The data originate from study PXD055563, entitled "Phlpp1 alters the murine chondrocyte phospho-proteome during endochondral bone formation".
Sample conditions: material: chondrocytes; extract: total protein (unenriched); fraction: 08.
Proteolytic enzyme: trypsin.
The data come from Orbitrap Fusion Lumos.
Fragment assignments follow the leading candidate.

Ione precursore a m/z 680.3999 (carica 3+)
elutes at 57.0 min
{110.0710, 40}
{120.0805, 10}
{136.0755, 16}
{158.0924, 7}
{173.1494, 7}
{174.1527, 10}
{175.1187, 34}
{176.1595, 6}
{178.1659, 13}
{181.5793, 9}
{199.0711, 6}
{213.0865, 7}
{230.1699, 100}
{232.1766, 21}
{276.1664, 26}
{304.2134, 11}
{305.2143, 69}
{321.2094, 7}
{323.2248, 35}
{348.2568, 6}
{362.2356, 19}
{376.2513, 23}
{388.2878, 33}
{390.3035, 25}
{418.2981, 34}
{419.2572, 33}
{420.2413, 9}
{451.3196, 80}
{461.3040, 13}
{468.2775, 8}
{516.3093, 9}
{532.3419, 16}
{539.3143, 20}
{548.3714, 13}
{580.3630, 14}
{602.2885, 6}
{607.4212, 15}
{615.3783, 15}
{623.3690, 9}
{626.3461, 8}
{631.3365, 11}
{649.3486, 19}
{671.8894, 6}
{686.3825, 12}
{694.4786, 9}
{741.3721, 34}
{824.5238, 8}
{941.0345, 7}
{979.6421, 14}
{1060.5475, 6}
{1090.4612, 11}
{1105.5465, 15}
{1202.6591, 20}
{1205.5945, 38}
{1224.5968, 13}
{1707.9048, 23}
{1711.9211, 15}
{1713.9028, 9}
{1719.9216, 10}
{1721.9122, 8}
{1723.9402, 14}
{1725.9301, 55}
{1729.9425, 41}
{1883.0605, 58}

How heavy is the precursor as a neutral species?
2038.178 Da; that is (m/z − 1.00728) times 3.

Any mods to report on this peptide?
Yes. Present: a TMTpro tag on the N-terminus, a TMTpro tag on K2 and a TMTpro tag on K9.

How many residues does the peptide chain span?
The peptide is 9 residues long.

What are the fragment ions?
451.3196 -> y1 +K[+304.2071]; 580.3630 -> y2 +E; 1060.5475 -> y6; 418.2981 -> b1 +[+304.2071]-L; 979.6421 -> b3 +K[+304.2071]E; 615.3783 -> b5(2+) +YS; 390.3035 -> a1; 136.0755 -> imm Y; 305.2143 -> cleaved tag

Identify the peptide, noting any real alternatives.
[+304.2071]-LK[+304.2071]EYSETEK[+304.2071]
Confidence in the match: secure
Alternative assignments: none

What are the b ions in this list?
b1, b3 and b5.

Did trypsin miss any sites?
Missed sites: 1, after K2.